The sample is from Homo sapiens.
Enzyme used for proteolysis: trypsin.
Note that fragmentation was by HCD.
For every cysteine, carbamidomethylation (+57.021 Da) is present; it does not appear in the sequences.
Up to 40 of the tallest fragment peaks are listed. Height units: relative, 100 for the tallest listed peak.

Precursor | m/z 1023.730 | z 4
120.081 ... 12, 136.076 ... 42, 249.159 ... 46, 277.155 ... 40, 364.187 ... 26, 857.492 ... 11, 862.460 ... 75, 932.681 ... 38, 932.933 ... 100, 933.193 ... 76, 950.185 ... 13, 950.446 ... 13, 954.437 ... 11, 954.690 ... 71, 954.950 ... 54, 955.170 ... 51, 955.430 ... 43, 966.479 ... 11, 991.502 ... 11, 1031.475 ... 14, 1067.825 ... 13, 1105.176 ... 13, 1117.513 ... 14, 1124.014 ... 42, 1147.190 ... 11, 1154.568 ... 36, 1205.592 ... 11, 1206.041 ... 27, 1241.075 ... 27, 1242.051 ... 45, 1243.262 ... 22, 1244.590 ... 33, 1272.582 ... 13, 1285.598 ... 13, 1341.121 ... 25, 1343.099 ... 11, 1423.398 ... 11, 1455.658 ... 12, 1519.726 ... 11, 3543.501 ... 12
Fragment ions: 932.933 y32 4+ M+1; 862.460 y8; 954.690 y33 4+ M+1; 954.950 y33 4+ M+2; 249.159 a2; 136.076 imm Y; 1124.014 y19 2+; 277.155 b2; 932.681 y32 4+; 1154.568 y10; 364.187 b3; 1341.121 y23 2+; 1285.598 y11; 120.081 imm F; 991.502 y9; 954.437 y33 4+
Candidates, best first:
1) LYSPSSQQYQDISIAYGEHLMQEHMYEPAGLMFAR with an M+1 precursor - 0.85
2) other - 0.15
Mods: none
Intensity explained: 55%
Species: Homo sapiens
Measured neutral mass: 4090.891 Da (M+1 peak)